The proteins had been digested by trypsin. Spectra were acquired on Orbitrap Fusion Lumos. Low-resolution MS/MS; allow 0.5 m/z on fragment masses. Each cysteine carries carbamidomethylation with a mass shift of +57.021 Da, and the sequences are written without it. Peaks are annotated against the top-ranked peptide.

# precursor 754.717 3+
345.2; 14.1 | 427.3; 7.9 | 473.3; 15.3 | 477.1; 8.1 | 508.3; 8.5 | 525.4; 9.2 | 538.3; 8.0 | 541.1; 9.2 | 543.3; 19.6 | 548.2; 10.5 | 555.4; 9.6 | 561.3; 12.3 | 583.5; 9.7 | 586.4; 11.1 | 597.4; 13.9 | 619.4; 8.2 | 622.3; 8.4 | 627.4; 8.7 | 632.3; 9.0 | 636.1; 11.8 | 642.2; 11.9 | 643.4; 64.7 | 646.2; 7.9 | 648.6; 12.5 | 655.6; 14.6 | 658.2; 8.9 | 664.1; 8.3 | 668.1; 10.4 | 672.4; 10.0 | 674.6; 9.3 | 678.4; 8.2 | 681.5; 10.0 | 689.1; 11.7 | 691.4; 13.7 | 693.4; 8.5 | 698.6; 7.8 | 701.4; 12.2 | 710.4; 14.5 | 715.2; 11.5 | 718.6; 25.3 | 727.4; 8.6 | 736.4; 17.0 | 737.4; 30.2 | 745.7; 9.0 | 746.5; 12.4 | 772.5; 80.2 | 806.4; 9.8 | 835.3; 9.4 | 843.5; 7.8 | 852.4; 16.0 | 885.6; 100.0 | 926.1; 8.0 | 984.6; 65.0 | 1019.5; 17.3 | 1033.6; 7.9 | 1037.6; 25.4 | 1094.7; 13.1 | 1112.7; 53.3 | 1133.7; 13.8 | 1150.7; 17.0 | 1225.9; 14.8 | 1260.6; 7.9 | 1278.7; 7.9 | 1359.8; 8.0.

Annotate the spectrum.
[(473.3, "y4"), (586.4, "y5 +L"), (643.4, "y6 +G"), (772.5, "y7 +E"), (885.6, "y8 +L"), (984.6, "y9 +V"), (1112.7, "y10 +Q"), (1225.9, "y11 +I"), (561.3, "b5"), (852.4, "b8 +YGA"), (1037.6, "b10 +GQ"), (1150.7, "b11 +I"), (1278.7, "b12 +Q"), (543.3, "b5-H2O"), (1260.6, "b12-H2O"), (345.2, "b3 or y3")]

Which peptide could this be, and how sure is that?
SEQSEYGAGQIQVLEGLQAVR
Probability: 99%
Other contenders: n/a

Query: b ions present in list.
b5, b8, b10, b11 and b12.

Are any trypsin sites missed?
No site was missed.